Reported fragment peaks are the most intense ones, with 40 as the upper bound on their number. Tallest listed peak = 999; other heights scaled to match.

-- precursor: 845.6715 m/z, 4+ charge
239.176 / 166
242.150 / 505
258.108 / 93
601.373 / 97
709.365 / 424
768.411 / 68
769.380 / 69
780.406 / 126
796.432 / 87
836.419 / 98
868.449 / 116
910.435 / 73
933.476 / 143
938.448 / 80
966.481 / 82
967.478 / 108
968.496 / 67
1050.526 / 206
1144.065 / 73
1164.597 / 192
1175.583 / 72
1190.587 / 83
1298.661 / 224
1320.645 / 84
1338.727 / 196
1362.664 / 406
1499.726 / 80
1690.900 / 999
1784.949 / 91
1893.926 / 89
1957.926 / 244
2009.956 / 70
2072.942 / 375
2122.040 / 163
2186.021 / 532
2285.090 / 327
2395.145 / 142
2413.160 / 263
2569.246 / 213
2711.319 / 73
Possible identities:
* LQLQGEAAGVQVIDSYAHHPTEM(+15.99)TADLEAIR (very likely)
Mass error: +1.6 ppm
Bonds covered: 14 of 30
Species: Streptomyces rimosus
Peak annotations:
mz,ion
242.150,b2
258.108,int GEA
601.373,y5
868.449,b9
966.481,y27^3
1298.661,y12-CH4SO
1320.645,y24^2
1362.664,y12
1499.726,y13
1893.926,y17-CH4SO
1957.926,y17
2072.942,y18
2122.040,y19-CH4SO
2186.021,y19
2285.090,y20
2395.145,y21-H2O
2413.160,y21
2569.246,y23
2711.319,y25

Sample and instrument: The biological source of the sample is Streptomyces rimosus subsp. rimosus. Enzyme used for proteolysis: trypsin. Run on Q Exactive HF. Charge deconvolution was applied to those fragments whose charge was readable.